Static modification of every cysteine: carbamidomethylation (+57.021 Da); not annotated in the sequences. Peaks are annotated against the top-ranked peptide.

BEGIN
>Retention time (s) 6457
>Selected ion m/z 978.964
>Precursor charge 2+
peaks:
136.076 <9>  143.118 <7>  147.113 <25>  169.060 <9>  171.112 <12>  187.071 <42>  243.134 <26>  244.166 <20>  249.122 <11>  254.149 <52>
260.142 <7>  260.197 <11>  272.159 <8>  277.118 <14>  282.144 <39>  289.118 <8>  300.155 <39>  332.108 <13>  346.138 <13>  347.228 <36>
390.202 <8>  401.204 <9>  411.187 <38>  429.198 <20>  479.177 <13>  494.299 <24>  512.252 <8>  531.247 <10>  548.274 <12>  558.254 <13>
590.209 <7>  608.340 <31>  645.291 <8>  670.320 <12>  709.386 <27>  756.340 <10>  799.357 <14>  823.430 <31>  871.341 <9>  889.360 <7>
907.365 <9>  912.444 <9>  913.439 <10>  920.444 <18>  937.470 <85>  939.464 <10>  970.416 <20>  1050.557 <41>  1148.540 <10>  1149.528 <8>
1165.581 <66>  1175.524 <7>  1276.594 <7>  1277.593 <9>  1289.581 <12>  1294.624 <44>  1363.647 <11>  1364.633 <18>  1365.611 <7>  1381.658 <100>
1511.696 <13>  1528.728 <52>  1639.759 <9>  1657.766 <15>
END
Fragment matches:
mz,ion
147.113,y1
260.197,y2
347.228,y3
494.299,y4
608.340,y5
709.386,y6
823.430,y7
937.470,y8
1050.557,y9
1165.581,y10
1294.624,y11
1381.658,y12
1528.728,y13
1657.766,y14
187.071,b2
300.155,b3
429.198,b4
907.365,b8
920.444,y8-17
1277.593,y11-17
1363.647,y12-18
1364.633,y12-17
1511.696,y13-17
1639.759,y14-18
169.060,b2-18
282.144,b3-18
411.187,b4-18
558.254,b5-18
645.291,b6-18
889.360,b8-18
272.159,a3
401.204,a4
143.118,internal-GI-28
171.112,internal-GI
243.134,internal-IE
249.122,internal-EF-28
277.118,internal-EF
332.108,internal-SED
390.202,internal-IEF
479.177,internal-FSED
Proposed sequence: EGIEFSEDINNTNFSLK
Confidence in the match: 99%
Could also be: none
Modified residues: none
Calculated mass: 1955.9113 Da
Matched intensity: 78%
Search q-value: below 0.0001
Protein match: Response regulator aspartate phosphatase (BATR1942_09930, A0ABN3ZBF2)
Location: 274-290
Observed mass: 1955.913 Da

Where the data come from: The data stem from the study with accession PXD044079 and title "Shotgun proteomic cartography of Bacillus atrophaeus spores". The sample material stems from Bacillus atrophaeus ATCC 9372. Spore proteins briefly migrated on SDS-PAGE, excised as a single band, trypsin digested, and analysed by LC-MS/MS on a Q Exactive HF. The protease here was trypsin. The peptides were measured on Q Exactive HF.